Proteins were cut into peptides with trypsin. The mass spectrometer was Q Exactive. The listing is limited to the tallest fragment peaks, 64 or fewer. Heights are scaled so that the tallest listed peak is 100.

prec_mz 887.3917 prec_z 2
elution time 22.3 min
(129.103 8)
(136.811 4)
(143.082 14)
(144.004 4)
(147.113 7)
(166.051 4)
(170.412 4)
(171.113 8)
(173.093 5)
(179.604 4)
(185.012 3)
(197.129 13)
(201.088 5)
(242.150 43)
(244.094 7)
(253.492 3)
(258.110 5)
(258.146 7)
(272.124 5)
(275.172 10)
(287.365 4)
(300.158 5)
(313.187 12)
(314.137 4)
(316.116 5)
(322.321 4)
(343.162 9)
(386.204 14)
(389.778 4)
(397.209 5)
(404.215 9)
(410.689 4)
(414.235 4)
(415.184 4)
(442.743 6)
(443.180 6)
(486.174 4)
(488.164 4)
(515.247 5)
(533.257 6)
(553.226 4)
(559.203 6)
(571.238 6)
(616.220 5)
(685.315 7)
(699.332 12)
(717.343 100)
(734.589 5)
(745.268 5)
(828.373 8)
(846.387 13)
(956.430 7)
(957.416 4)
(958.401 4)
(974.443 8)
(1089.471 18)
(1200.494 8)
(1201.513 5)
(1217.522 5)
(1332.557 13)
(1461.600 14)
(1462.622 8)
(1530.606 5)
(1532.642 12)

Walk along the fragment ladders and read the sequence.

The precursor at m/z 887.3917 with charge 2+ has a neutral mass of 1772.769 Da.

y ions in order from the C-terminus, measured from water plus a proton (19.018):
y1 147.113: +128.095 = K
y2 275.172: +128.059 = Q
y3 404.215: +129.043 = E
y4 533.257: +129.042 = E
y6 717.343: +184.086 = a gap (could be P + S, in either order)
y7 846.387: +129.044 = E
y8 974.443: +128.056 = Q
y9 1089.471: +115.028 = D
y10 1217.522: +128.051 = Q
y11 1332.557: +115.035 = D
y12 1461.600: +129.043 = E
y13 1532.642: +71.042 = A
End of the y ladder to MH+: 241.13 = a gap (could be L/I + Q, in either order)

With a proton (1.007) as the starting point, the b ladder from the N-terminus reads:
b2 143.082: +142.075 = perhaps A + A
b3 242.150: +99.068 = V
b4 313.187: +71.037 = A
b? 685.315: +372.128 = an open gap

Partial sequence: (142.075 Da)VAEDQDQE(184.086 Da)EEQK.

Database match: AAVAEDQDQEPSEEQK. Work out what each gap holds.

AA weighs 142.074, for the gap of 142.075.
PS weighs 184.085, for the gap of 184.086.
The peptide's calculated mass is 1772.770 Da.

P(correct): 0.99
Fragment annotation:
129.103,y(1)-H2O
143.082,b(2)
147.113,y(1)
171.113,int(AV)
173.093,int(AE-CO)
201.088,int(AE)
242.150,b(3)
244.094,int(DQ)
258.110,int(QE)
258.146,y(2)-NH3
275.172,y(2)
300.158,int(VAE)
313.187,b(4)
314.137,int(EPS)
316.116,int(AED)
386.204,y(3)-H2O
404.215,y(3)
415.184,int(VAED)
443.180,int(EPSE)
488.164,int(EDQD)
515.247,y(4)-H2O
533.257,y(4)
571.238,int(PSEEQ)
685.315,b(7)
699.332,y(6)-H2O
717.343,y(6)
828.373,y(7)-H2O
846.387,y(7)
956.430,y(8)-H2O
957.416,y(8)-NH3
974.443,y(8)
1089.471,y(9)
1200.494,y(10)-NH3
1217.522,y(10)
1332.557,y(11)
1461.600,y(12)
1532.642,y(13)